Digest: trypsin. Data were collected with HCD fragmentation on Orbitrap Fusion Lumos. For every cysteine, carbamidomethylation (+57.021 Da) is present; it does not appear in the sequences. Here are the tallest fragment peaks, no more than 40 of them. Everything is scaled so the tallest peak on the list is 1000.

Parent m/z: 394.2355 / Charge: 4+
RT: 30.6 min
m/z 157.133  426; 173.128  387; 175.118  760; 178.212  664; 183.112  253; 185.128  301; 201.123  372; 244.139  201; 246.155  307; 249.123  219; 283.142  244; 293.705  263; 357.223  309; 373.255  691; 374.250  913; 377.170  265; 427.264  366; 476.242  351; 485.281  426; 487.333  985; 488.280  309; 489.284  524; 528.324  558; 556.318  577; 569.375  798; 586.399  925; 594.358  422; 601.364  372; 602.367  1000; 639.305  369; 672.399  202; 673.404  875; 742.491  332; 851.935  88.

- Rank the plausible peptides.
  SRLQAFEGVVIAKR
P(correct): 0.99

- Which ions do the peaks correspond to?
  internal IA-CO: 157.133
y1: 175.118
internal IA: 185.128
b2: 244.139
y5^2+: 293.705
b3: 357.223
y3: 374.250
y8-H2O^2+: 427.264
b4: 485.281
y4: 487.333
a5: 528.324
b5: 556.318
y5-NH3: 569.375
y5: 586.399
y7: 742.491